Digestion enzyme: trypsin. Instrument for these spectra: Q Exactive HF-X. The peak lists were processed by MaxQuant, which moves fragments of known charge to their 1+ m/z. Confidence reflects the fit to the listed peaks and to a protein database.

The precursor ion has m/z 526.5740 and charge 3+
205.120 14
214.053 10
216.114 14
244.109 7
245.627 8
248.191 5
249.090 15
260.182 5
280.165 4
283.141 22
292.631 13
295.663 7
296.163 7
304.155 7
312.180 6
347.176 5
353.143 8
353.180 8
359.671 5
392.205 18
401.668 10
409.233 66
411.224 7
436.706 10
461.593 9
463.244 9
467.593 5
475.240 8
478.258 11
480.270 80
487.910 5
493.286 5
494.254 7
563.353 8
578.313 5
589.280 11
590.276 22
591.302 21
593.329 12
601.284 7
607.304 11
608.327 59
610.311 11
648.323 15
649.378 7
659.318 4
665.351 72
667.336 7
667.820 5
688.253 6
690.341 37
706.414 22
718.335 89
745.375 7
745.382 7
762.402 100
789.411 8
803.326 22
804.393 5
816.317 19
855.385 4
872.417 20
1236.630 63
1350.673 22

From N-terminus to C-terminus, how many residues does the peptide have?
It contains 13 residues.

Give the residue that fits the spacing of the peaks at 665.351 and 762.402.
A difference of 97.051 is observed; it matches proline (P), residue mass 97.053.

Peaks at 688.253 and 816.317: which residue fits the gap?
A gap of 128.064 fits glutamine (Q), residue mass 128.059.

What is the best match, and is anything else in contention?
  GWS[Phospho]R[Label:13C(6)]DQPGQAPMR[Label:13C(6)] - 99%

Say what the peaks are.
y2	312.180
y3	409.233
y3²⁺	205.120
y4	480.270
y5	608.327
y6	665.351
y7	762.402
b2	244.109
b5	688.253
b6	816.317
y3-NH3	392.205
y4-NH3	463.244
y5-NH3	591.302
y6-NH3	648.323
y7-NH3	745.375
y11-H3PO4	1236.630
b5-H3PO4	590.276
b6-H3PO4	718.335
b6-H3PO4²⁺	359.671
b8-H3PO4	872.417
b8-H3PO4²⁺	436.706
a2	216.114
int(QPG)	283.141

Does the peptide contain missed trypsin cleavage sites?
Zero.

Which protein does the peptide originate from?
Ral GTPase-activating protein subunit alpha-1 (RALGAPA1, Q6GYQ0), residues 719 to 731.

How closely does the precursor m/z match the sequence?
The computed m/z is 526.5742; the error is therefore -0.4 ppm.